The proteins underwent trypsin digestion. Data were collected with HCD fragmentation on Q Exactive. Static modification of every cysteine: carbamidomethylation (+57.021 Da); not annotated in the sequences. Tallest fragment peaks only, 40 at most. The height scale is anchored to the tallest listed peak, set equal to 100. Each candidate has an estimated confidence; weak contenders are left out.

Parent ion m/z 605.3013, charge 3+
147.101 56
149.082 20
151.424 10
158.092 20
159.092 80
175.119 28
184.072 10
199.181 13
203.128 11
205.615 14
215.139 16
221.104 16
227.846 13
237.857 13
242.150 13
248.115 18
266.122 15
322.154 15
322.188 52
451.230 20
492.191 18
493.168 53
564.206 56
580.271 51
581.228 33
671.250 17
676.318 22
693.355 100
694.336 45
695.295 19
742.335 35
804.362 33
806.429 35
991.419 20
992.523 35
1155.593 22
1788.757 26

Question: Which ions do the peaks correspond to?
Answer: 175.119 (y1), 322.188 (y2), 451.230 (y3), 580.271 (y4), 693.355 (y5), 806.429 (y6), 992.523 (y7), 266.122 (b2), 581.228 (b5), 158.092 (y1-NH3), 248.115 (b2-H2O), 492.191 (b4-H2O), 493.168 (b4-NH3), 564.206 (b5-NH3), 676.318 (b6-H2O), 804.362 (b7-H2O), 991.419 (b8-NH3), 242.150 (internal IQ), 159.092 (imm W)

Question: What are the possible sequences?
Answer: QHEDAIQWLLEEFR
P(correct): 0.99

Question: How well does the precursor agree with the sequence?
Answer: Calculated m/z: 605.3004; error: +1.4 ppm.

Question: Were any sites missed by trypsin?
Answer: There are none.

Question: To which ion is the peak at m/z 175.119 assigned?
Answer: The annotation at m/z 175.119 is y1, which stands for the last residue (R), charge 1+.